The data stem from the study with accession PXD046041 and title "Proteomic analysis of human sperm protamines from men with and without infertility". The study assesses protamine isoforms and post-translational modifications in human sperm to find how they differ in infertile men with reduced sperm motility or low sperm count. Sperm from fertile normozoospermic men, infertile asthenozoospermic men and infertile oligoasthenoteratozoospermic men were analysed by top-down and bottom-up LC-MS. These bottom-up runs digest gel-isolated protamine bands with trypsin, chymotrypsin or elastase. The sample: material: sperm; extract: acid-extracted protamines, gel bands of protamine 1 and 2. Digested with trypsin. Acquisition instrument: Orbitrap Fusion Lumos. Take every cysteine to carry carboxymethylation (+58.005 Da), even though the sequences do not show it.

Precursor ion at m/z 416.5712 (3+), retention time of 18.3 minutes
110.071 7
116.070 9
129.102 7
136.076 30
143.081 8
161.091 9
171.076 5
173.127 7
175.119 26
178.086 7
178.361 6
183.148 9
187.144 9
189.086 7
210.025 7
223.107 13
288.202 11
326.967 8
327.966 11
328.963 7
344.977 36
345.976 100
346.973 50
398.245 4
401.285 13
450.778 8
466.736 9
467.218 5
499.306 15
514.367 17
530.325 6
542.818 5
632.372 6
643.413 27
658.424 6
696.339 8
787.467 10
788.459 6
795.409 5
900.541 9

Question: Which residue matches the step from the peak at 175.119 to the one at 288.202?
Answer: For a gap of 113.083, the match is leucine or isoleucine (L/I), with residue mass 113.084.

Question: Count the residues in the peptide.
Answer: 10 residues long.

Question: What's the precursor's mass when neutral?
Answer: That works out to 1246.692 Da: (m/z − 1.00728) × 3.

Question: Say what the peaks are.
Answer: 175.119 y1 | 288.202 y2 | 401.285 y3 | 530.325 y4 | 658.424 y5 | 787.467 y6 | 900.541 y7 | 450.778 y7^2+ | 499.306 y8^2+ | 542.818 y9^2+ | 223.107 a2 | 136.076 Y immonium

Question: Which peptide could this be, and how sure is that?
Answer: {"YSPLEKEILR": 0.99}

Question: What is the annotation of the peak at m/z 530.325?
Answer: m/z 530.325 is identified as y4, representing the last 4 residues (EILR), charge 1+.

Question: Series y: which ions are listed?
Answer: y1, y2, y3, y4, y5, y6, y7, y8 and y9.

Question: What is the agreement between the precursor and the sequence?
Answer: Error -0.3 ppm vs. calculated m/z 416.5713.